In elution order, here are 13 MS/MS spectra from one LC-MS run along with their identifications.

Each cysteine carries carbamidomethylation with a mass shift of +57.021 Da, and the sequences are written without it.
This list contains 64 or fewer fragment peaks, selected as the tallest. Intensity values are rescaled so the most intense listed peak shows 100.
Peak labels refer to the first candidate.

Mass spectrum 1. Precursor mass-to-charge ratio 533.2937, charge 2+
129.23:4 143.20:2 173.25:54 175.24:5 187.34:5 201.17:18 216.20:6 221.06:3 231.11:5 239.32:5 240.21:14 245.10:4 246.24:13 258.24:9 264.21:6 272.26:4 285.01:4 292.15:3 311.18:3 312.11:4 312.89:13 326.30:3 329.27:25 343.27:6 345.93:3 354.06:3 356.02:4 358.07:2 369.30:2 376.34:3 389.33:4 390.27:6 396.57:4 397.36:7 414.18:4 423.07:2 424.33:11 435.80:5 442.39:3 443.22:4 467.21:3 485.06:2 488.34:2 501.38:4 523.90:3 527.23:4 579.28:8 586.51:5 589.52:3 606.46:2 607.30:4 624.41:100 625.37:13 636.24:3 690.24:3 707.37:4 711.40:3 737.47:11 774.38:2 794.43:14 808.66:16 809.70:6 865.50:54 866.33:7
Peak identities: 175.24 [y(1)]; 240.21 [b(3)-H2O]; 258.24 [b(3)]; 311.18 [b(4)-H2O]; 312.89 [y(6) 2+]; 329.27 [b(4)]; 390.27 [y(4)]; 424.33 [b(5)-H2O]; 442.39 [b(5)]; 606.46 [y(6)-H2O]; 624.41 [y(6)]; 625.37 [y(6) isotope]; 737.47 [y(7)]; 808.66 [y(8)]; 809.70 [y(8) isotope]
Likeliest peptide: GTVALPHGTGR (prob. 98%)
Protein: Large ribosomal subunit protein uL1 (rplA, Q9RSS8)
Location: 61-71
Observed mass: 1064.573 Da

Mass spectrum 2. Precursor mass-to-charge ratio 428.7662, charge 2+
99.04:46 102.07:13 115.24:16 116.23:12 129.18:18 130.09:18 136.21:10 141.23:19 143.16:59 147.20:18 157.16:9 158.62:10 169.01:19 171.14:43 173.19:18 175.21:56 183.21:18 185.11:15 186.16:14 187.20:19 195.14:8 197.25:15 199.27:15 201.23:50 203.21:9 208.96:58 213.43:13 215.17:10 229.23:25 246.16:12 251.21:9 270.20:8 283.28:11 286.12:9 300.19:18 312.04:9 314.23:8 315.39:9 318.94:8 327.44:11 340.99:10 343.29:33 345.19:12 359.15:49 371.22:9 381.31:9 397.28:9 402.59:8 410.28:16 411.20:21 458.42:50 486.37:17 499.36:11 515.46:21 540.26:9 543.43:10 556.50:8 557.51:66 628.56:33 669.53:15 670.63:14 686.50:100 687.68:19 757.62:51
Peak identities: 143.16 [a(2)]; 157.16 [y(1)-H2O]; 171.14 [b(2)]; 175.21 [y(1)]; 229.23 [y(2)-NH3]; 246.16 [y(2)]; 300.19 [b(3)]; 359.15 [y(3)]; 381.31 [b(4)-H2O]; 458.42 [y(4)]; 557.51 [y(5)]; 686.50 [y(6)]; 687.68 [y(6) isotope]; 757.62 [y(7)]
Likeliest peptide: VAEVVLAR (prob. 99%)
Protein: RNA methyltransferase, TrmH family (DR_0748, Q9RWC1)
Location: 18-25
Observed mass: 855.518 Da

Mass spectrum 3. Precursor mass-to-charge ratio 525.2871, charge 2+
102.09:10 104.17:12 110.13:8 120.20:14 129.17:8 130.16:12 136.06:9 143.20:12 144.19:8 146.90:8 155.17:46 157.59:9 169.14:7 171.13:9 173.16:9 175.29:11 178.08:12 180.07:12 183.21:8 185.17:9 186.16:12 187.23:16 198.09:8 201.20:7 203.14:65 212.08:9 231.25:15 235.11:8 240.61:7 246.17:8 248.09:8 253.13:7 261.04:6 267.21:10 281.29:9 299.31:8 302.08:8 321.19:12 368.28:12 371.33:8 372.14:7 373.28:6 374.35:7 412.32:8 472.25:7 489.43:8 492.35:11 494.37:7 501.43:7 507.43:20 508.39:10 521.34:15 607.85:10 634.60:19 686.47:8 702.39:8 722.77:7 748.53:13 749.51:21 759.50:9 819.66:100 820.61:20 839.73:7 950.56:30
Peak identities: 104.17 [immonium M]; 129.17 [y(1)-H2O]; 130.16 [y(1)-NH3]; 203.14 [a(2)]; 231.25 [b(2)]; 321.19 [y(3)]; 501.43 [a(5)]; 521.34 [y(5)]; 634.60 [y(6)]; 748.53 [y(7)]; 819.66 [y(8)]; 820.61 [y(8) isotope]; 950.56 [y(9)]
Likeliest peptide: VMANLSLSSK (prob. 99%)
Protein: Ornithine aminotransferase, putative (DR_1415, Q9RUH1)
Location: 437-446
Observed mass: 1048.560 Da

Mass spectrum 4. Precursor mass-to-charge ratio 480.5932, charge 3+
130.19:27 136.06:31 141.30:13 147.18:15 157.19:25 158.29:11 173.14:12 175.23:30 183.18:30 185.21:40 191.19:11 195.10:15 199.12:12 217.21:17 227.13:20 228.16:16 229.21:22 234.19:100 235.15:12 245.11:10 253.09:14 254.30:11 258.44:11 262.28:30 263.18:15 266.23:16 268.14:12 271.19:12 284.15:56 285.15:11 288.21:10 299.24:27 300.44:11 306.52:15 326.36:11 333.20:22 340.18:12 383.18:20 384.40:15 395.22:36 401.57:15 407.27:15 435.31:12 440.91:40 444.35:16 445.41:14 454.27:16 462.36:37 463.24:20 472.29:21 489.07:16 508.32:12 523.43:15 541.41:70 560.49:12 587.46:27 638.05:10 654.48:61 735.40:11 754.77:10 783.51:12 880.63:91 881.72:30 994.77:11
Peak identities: 130.19 [y(1)-NH3]; 147.18 [y(1)]; 234.19 [a(2)]; 245.11 [b(2)-NH3]; 262.28 [b(2)]; 266.23 [y(2)-H2O]; 284.15 [y(2)]; 333.20 [b(3)]; 383.18 [y(3)]; 440.91 [y(8) 2+]; 454.27 [y(4)]; 523.43 [y(5)-H2O]; 541.41 [y(5)]; 560.49 [b(5)]; 654.48 [y(6)]; 783.51 [y(7)]; 880.63 [y(8)]; 881.72 [y(8) isotope]; 994.77 [y(9)]
Likeliest peptide: NFALNPELSAVHK (prob. 99%)
Protein: Ribosomal RNA large subunit methyltransferase DR_0049 (DR_0049, Q9RYA1)
Location: 276-288
Observed mass: 1438.758 Da

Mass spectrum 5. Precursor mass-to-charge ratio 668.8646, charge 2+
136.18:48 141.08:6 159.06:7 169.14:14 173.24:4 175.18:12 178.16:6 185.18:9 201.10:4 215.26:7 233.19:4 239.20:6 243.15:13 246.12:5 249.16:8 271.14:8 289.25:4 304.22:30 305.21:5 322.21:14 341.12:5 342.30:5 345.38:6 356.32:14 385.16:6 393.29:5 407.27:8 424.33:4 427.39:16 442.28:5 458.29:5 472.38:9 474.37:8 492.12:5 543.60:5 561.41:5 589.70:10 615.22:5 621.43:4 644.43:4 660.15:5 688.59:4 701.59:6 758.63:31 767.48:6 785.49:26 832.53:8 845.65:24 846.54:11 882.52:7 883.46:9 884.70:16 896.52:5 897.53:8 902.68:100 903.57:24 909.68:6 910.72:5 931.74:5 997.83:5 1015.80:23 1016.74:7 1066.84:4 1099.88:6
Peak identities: 136.18 [immonium Y]; 141.08 [b(2)-H2O]; 159.06 [b(2)]; 175.18 [y(1)]; 304.22 [b(3)-H2O]; 322.21 [b(3)]; 407.27 [a(4)]; 472.38 [y(4)]; 474.37 [b(5)-H2O]; 543.60 [y(5)]; 561.41 [b(6)-H2O]; 644.43 [y(6)]; 660.15 [p-H2O 2+]; 701.59 [y(7)]; 758.63 [y(8)]; 845.65 [y(9)]; 846.54 [y(9) isotope]; 884.70 [y(10)-H2O]; 902.68 [y(10)]; 903.57 [y(10) isotope]; 997.83 [y(11)-H2O]; 1015.80 [y(11)]; 1016.74 [y(11) isotope]
Likeliest peptide: GTYLGSGGTAAILR (prob. 99%)
Protein: Outer membrane protein SlpA (slpA, Q9RRB6)
Location: 454-467
Observed mass: 1335.715 Da

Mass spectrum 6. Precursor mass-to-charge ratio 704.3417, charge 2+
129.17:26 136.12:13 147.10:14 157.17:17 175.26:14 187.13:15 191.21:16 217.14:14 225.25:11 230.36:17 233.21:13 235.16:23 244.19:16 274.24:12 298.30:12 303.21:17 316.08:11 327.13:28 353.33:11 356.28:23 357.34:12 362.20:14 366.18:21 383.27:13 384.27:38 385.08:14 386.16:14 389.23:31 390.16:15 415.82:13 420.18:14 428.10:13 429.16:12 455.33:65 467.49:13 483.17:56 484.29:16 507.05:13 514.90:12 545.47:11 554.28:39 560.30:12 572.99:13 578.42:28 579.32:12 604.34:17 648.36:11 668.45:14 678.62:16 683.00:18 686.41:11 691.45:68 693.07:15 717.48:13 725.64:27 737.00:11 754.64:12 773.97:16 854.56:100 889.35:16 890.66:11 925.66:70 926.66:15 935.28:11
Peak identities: 129.17 [y(1)-H2O]; 136.12 [immonium Y]; 147.10 [y(1)]; 327.13 [b(4)]; 356.28 [a(5)]; 362.20 [y(4)]; 366.18 [b(5)-H2O]; 384.27 [b(5)]; 385.08 [b(5) isotope]; 428.10 [y(8) 2+]; 455.33 [a(6)]; 483.17 [b(6)]; 484.29 [b(6) isotope]; 554.28 [b(7)]; 578.42 [y(6)]; 579.32 [y(6) isotope]; 691.45 [y(7)]; 717.48 [b(8)]; 854.56 [y(8)]; 925.66 [y(9)]; 926.66 [y(9) isotope]
Likeliest peptide: (-17.03)-QGTGGVAYITDSGAK (prob. 99%)
Protein: Yellow-related protein (DR_1790, Q9RTH4)
Location: 174-188
Observed mass: 1406.669 Da

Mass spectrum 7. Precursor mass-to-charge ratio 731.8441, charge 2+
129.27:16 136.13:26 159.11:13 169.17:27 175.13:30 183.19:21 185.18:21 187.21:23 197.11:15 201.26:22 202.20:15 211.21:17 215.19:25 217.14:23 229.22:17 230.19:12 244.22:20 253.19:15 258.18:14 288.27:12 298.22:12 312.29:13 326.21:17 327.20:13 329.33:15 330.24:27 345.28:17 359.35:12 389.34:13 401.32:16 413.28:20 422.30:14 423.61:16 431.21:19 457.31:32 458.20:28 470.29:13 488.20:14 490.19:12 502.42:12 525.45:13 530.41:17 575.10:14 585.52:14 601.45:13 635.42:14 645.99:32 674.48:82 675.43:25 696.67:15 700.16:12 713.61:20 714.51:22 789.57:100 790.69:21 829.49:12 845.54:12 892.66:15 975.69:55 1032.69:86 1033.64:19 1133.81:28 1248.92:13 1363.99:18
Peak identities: 159.11 [immonium W]; 175.13 [y(1)]; 187.21 [a(2)]; 197.11 [b(2)-H2O]; 215.19 [b(2)]; 288.27 [y(2)]; 312.29 [b(3)-H2O]; 330.24 [b(3)]; 401.32 [y(3)]; 413.28 [b(4)-H2O]; 431.21 [b(4)]; 470.29 [b(5)-H2O]; 488.20 [b(5)]; 530.41 [y(4)]; 674.48 [y(6)]; 675.43 [y(6) isotope]; 789.57 [y(7)]; 790.69 [y(7) isotope]; 975.69 [y(8)]; 1032.69 [y(9)]; 1033.64 [y(9) isotope]; 1133.81 [y(10)]; 1248.92 [y(11)]; 1363.99 [y(12)]
Likeliest peptide: VDDTGWDGSELIR (prob. 99%)
Protein: Probable transaldolase (tal, Q9RUP6)
Location: 134-146
Observed mass: 1461.674 Da

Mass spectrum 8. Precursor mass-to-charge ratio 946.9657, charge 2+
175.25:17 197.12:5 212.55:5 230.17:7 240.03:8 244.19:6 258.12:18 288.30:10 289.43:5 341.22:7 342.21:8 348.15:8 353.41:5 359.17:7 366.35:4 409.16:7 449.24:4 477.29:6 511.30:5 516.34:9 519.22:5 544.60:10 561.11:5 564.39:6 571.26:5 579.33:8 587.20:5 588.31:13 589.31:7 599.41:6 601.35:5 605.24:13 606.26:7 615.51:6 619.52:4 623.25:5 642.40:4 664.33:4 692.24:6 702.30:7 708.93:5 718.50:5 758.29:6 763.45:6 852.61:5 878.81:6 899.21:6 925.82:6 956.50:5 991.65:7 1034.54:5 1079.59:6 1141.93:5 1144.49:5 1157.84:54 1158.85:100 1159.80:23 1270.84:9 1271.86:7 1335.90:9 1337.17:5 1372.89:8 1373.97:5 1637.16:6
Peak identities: 175.25 [y(1)]; 230.17 [a(2)]; 240.03 [b(2)-H2O]; 258.12 [b(2)]; 288.30 [y(2)]; 341.22 [b(3)-H2O]; 342.21 [b(3)-NH3]; 359.17 [b(3)]; 516.34 [y(4)]; 605.24 [b(5)-H2O]; 623.25 [b(5)]; 718.50 [b(6)-H2O]; 1034.54 [b(9)]; 1157.84 [y(10)]; 1270.84 [y(11)]; 1271.86 [y(11) isotope]
Likeliest peptide: QETYTIPNSVEDVEIR (prob. 99%)
Protein: DNA-directed RNA polymerase subunit beta' (rpoC, Q9RVW0)
Location: 165-180
Observed mass: 1891.917 Da

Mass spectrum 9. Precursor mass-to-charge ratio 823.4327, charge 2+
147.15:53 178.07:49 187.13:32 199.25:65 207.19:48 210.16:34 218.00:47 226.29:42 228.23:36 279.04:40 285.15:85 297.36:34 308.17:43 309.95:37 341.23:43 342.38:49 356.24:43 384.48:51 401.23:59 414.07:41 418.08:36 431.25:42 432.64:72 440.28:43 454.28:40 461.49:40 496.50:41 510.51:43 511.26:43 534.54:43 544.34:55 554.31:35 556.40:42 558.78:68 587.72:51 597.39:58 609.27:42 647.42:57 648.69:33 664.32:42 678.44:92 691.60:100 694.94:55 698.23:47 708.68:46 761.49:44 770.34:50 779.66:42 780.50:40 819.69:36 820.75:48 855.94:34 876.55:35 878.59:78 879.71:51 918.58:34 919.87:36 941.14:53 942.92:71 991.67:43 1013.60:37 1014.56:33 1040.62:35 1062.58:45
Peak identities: 199.25 [a(2)]; 342.38 [b(3)]; 401.23 [y(3)]; 761.49 [b(8)]; 770.34 [y(7)]; 876.55 [b(9)]; 1013.60 [y(10)]
Likeliest peptide: LLDSGM(+15.99)AGDNVGVLLR (prob. 90%)
Protein: Elongation factor Tu (tufA, Q9R342)
Location: 276-291
Observed mass: 1644.851 Da

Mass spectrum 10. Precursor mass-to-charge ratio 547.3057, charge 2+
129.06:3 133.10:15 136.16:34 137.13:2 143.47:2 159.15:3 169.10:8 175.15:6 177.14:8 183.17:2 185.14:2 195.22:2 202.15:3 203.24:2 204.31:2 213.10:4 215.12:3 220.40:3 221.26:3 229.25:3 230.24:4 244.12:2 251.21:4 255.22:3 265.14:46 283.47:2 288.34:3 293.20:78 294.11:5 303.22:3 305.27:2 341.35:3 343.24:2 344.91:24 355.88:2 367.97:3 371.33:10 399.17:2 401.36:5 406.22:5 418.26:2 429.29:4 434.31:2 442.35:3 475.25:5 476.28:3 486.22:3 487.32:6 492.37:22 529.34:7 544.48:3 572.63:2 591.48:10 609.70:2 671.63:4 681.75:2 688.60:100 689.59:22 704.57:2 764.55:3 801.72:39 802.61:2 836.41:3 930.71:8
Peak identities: 175.15 [y(1)]; 265.14 [a(2)]; 288.34 [y(2)]; 293.20 [b(2)]; 344.91 [y(6) 2+]; 406.22 [b(3)]; 492.37 [y(4)]; 591.48 [y(5)]; 688.60 [y(6)]; 689.59 [y(6) isotope]; 801.72 [y(7)]; 802.61 [y(7) isotope]; 930.71 [y(8)]
Likeliest peptide: YELPVGFIR (prob. 99%)
Protein: Colicin D immunity protein domain-containing protein (DR_1832, Q9RTD3)
Location: 53-61
Observed mass: 1092.597 Da

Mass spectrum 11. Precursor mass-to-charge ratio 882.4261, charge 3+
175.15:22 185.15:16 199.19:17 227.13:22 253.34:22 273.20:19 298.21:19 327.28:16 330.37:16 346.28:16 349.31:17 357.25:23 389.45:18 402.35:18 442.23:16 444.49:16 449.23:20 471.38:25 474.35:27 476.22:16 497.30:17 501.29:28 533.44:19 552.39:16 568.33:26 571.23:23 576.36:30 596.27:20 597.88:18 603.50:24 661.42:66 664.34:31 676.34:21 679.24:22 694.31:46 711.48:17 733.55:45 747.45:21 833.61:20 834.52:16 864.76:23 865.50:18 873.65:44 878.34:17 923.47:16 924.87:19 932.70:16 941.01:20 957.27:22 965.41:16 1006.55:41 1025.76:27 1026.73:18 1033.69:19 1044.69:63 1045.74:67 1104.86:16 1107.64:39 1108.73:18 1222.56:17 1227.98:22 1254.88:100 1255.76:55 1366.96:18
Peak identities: 175.15 [y(1)]; 497.30 [b(5)]; 661.42 [y(5)]; 733.55 [b(7)]; 878.34 [b(16) 2+]; 957.27 [y(16) 2+]; 1006.55 [y(8)]; 1025.76 [y(17) 2+]; 1044.69 [b(10)]; 1107.64 [y(9)]; 1108.73 [y(9) isotope]; 1254.88 [b(12) or y(10)]
Likeliest peptide: (-17.03)-QLSGQVHPVDPLHFTDTEPYPER (prob. 99%)
Protein: Acetyl-coenzyme A carboxylase carboxyl transferase subunit beta (accD, Q9RV15)
Location: 72-94
Observed mass: 2644.256 Da

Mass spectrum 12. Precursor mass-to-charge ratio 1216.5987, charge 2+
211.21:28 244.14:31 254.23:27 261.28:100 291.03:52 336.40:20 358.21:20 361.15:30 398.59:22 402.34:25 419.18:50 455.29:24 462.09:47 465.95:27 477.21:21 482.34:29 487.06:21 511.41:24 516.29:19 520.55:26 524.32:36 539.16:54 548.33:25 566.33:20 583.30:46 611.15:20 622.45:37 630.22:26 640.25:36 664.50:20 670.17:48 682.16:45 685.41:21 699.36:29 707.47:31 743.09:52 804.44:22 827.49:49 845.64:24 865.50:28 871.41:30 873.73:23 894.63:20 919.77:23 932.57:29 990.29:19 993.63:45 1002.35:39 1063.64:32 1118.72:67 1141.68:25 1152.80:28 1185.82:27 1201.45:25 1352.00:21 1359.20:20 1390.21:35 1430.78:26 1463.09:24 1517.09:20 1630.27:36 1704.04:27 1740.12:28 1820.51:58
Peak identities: 361.15 [y(3)]; 462.09 [y(4)]; 516.29 [b(6)]; 699.36 [y(7)-H2O]; 845.64 [y(8)]; 894.63 [y(18) 2+]; 932.57 [y(9)]; 1118.72 [y(11)]; 1201.45 [b(13)]
Likeliest peptide: TTNAAGESALGDLIADSQLAATADR (prob. 90%)
Protein: 5`-nucleotidase family protein (DR_0505, Q9RX10)
Location: 379-403
Observed mass: 2431.183 Da

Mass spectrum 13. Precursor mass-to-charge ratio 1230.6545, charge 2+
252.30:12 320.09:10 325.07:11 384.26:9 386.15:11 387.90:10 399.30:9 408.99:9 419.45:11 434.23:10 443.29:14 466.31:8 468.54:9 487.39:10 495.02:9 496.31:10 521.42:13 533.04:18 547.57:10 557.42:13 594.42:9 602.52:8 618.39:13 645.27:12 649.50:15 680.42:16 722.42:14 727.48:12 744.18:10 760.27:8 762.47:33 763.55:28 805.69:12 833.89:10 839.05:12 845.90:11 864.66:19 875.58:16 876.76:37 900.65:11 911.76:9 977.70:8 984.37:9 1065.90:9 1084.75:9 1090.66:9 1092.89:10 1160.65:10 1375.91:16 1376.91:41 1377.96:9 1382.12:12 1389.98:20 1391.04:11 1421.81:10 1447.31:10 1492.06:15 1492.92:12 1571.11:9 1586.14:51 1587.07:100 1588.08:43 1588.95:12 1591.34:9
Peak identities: 320.09 [b(3)]; 594.42 [y(5)]; 645.27 [b(6)-H2O]; 722.42 [y(6)]; 762.47 [b(7)]; 875.58 [b(8)]; 1375.91 [y(12)]; 1586.14 [y(14)]
Likeliest peptide: FGDITEVIPLPNLTEVQVNSFK (prob. 90%)
Protein: DNA-directed RNA polymerase subunit beta (rpoB, Q9RVV9)
Location: 13-34
Observed mass: 2459.294 Da

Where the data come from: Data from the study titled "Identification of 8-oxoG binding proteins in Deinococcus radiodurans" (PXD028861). The origin of the sample is Deinococcus radiodurans R1 = ATCC 13939 = DSM 20539. Recorded for this sample: strain: R1 (ATCC 13939); material: whole-cell lysate; genotype: wild type; treatment: 8-oxoG-modified RNA bait; medium: TGY; time: harvested at OD600 0.8; extract: RNA affinity pull-down eluate. Proteolytic enzyme: trypsin. Acquired with HCD fragmentation. Expect fragment mass errors of up to 0.5 m/z.